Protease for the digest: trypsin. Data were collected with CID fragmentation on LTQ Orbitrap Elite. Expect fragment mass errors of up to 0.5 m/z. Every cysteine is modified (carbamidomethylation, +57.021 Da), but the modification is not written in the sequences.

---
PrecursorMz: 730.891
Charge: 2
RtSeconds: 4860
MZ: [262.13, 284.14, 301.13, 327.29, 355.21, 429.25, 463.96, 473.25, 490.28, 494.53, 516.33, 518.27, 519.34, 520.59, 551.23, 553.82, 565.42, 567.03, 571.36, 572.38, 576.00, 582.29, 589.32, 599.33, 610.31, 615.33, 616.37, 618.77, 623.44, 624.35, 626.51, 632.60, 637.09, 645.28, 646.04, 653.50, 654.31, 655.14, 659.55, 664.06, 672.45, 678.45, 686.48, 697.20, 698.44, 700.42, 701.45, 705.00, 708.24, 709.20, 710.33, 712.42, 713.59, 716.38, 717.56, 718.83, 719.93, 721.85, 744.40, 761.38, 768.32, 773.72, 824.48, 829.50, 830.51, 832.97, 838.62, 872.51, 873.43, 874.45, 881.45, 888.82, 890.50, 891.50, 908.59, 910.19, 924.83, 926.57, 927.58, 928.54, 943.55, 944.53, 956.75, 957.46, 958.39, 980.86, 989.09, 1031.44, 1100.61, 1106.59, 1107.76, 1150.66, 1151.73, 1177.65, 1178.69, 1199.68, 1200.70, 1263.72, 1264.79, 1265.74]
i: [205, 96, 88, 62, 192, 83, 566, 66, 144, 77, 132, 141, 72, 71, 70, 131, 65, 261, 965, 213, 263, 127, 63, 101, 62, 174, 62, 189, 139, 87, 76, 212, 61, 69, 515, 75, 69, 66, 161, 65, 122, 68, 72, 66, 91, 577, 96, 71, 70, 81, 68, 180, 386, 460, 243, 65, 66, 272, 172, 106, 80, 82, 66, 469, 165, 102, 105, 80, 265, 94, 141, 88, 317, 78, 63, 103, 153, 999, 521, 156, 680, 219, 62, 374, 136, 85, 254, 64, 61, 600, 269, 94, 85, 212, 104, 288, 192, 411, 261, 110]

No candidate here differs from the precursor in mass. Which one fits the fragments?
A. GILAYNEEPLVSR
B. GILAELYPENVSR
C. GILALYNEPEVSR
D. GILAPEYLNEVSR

A, that is, GILAYNEEPLVSR. In terms of matched b and y ions, the counts are 18 for A, 11 for B, 14 for C and 13 for D.

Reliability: 99%
Identified fragments:
- y2, 262.13
- b3, 284.14
- a4, 327.29
- b4, 355.21
- a5, 490.28
- b5, 518.27
- y9++, 553.82
- y5, 571.36
- y5 13C, 572.38
- y10++, 589.32
- b6-NH3, 615.33
- b6-NH3 13C, 616.37
- y11++, 646.04
- y6, 700.42
- y6 13C, 701.45
- p-H2O++, 721.85
- b7-NH3, 744.40
- b7, 761.38
- y7, 829.50
- y7 13C, 830.51
- b8-H2O, 872.51
- b8-NH3, 873.43
- b8-NH3 13C, 874.45
- b8, 890.50
- b8 13C, 891.50
- y8, 943.55
- y8 13C, 944.53
- b10, 1100.61
- y9, 1106.59
- y9 13C, 1107.76
- y10, 1177.65
- y10 13C, 1178.69
- b11, 1199.68
- b11 13C, 1200.70